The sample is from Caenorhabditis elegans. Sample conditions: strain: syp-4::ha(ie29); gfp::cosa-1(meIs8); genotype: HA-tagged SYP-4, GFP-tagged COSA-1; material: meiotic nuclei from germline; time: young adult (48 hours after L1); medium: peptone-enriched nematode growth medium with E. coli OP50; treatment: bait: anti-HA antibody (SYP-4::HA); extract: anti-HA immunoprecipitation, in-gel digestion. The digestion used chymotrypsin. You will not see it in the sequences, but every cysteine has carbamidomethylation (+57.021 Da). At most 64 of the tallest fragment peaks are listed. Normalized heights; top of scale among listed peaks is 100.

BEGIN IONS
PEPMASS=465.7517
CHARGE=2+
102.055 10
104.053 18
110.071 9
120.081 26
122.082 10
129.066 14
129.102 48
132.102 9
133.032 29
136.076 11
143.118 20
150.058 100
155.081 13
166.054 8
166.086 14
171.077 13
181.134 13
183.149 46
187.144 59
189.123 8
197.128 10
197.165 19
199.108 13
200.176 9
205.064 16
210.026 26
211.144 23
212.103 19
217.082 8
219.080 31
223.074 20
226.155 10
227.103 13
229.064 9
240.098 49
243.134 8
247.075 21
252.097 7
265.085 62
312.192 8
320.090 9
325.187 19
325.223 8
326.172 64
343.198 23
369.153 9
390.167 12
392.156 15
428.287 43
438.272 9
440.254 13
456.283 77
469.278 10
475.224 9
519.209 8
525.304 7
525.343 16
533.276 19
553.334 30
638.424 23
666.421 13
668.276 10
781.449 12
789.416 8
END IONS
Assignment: KVDLPIDM [99%]
Chemical formula: C41H71N9O13S; Monoisotopic mass: 929.4892 Da; Intensity explained: 43%; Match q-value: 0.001; Residues whose order the peaks leave open: K1-D3
Interpreted peaks:
m/z 150.06: y1
m/z 456.28: b4
m/z 326.17: b3-NH3
m/z 265.09: y2
m/z 428.29: a4
m/z 553.33: b5
m/z 343.20: b3
m/z 211.14: b2-NH3
m/z 638.42: a6
m/z 247.08: y2-H2O
m/z 325.19: b3-H2O
m/z 104.05: immonium M
m/z 525.34: a5
m/z 666.42: b6
m/z 781.45: b7
m/z 475.22: y4
m/z 438.27: b4-H2O
m/z 200.18: a2